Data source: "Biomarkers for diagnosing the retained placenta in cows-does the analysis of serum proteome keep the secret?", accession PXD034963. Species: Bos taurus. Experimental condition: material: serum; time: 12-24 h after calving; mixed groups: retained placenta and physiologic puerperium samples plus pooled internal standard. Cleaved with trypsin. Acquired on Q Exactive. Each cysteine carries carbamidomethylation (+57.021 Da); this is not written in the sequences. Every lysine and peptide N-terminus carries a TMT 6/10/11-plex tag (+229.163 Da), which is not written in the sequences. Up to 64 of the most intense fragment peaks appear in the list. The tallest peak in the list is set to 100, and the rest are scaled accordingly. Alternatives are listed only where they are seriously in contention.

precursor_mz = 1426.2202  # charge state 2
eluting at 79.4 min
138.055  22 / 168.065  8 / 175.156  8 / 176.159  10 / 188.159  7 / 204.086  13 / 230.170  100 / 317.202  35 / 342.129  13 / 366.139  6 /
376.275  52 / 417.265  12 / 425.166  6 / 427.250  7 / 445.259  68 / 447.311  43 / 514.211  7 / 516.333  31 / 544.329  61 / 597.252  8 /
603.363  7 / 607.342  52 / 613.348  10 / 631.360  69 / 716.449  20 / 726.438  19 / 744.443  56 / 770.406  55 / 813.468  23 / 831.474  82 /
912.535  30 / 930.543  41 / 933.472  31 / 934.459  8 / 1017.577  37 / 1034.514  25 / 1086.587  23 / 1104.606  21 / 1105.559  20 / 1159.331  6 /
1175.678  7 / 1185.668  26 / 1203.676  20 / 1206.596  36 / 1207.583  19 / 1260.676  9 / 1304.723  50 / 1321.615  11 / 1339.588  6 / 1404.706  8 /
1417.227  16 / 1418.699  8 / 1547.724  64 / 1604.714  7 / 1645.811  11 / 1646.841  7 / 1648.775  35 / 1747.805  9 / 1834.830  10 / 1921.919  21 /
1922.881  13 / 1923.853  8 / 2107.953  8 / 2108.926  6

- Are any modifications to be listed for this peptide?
  The answer is no.

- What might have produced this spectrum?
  {"SQVSLSVSSVTPEDTATYYCAK": 0.99}

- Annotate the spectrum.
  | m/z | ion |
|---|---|
| 230.170 | whole tag |
| 317.202 | b1 |
| 342.129 | internal PED |
| 376.275 | y1 |
| 417.265 | a2 |
| 427.250 | b2-H2O |
| 445.259 | b2 |
| 447.311 | y2 |
| 514.211 | internal PEDTA |
| 516.333 | a3 |
| 544.329 | b3 |
| 603.363 | a4 |
| 607.342 | y3 |
| 613.348 | b4-H2O |
| 631.360 | b4 |
| 716.449 | a5 |
| 726.438 | b5-H2O |
| 744.443 | b5 |
| 770.406 | y4 |
| 813.468 | b6-H2O |
| 831.474 | b6 |
| 912.535 | b7-H2O |
| 930.543 | b7 |
| 933.472 | y5 |
| 1017.577 | b8 |
| 1034.514 | y6 |
| 1086.587 | b9-H2O |
| 1104.606 | b9 |
| 1105.559 | y7 |
| 1175.678 | a10 |
| 1185.668 | b10-H2O |
| 1203.676 | b10 |
| 1206.596 | y8 |
| 1304.723 | b11 |
| 1321.615 | y9 |
| 1417.227 | precursor-H2O^2+ |
| 1547.724 | y11 |
| 1648.775 | y12 |

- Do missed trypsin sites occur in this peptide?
  No.

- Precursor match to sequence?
  -3.7 ppm, based on a calculated m/z of 1426.2254.

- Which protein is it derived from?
  Ig-like domain-containing protein (LOC104968484, G3N188), residues 95 to 116 (not unique: other genes encoding it, 3).